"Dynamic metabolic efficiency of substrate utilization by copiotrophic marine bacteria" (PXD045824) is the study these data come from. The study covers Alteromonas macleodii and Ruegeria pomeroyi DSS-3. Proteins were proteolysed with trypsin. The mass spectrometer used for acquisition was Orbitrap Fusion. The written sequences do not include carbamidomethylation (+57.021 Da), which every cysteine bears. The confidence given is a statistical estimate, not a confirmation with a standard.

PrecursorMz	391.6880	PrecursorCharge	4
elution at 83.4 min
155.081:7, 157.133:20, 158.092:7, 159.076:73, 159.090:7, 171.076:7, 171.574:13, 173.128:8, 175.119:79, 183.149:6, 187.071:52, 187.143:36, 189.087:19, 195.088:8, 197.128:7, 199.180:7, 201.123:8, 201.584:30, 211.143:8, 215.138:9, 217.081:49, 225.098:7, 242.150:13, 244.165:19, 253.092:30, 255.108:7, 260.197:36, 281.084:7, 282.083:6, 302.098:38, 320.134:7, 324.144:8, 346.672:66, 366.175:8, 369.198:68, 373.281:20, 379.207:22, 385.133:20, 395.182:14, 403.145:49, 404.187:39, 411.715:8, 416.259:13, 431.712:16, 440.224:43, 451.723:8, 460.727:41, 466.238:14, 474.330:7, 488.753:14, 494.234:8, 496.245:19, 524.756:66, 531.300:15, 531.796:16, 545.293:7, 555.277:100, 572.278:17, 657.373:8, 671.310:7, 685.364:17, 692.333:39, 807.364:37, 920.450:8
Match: DADTLGALDHWGHR
Reliability: 99%
Mods: none
Formula: C67H98N22O22
Theoretical neutral mass: 1562.7226 Da
Explained intensity: 70%
Backbone bonds with an ion: 11 of 13
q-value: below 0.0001
Taxon: Ruegeria pomeroyi
Observed mass: 1562.723 Da
Fragment annotation:
- y4, 555.277
- y1, 175.119
- a2, 159.076
- y3, 369.198
- y9²⁺, 524.756
- y5²⁺, 346.672
- b2, 187.071
- internal DT, 217.081
- b4, 403.145
- y7²⁺, 460.727
- y6²⁺, 404.187
- y5, 692.333
- b3, 302.098
- y6, 807.364
- internal TL-CO, 187.143
- internal DH, 253.092
- b4-H2O, 385.133
- y8²⁺, 496.245
- internal DT-CO, 189.087
- y6-H2O²⁺, 395.182
- internal LGA, 242.150
- internal TL, 215.138
- internal LDH, 366.175
- y7, 920.450
- y7-H2O²⁺, 451.723
- internal GH, 195.088
- internal HW, 324.144
- y1-NH3, 158.092
- immonium W, 159.090
- internal DH-CO, 225.098
- internal TL-H2O, 197.128
Likely interfering peptide: DRTQAIHGPLTLLK [z=4] - y2 260.197, y3 373.281, y4 474.330, b5 572.278, b6 685.364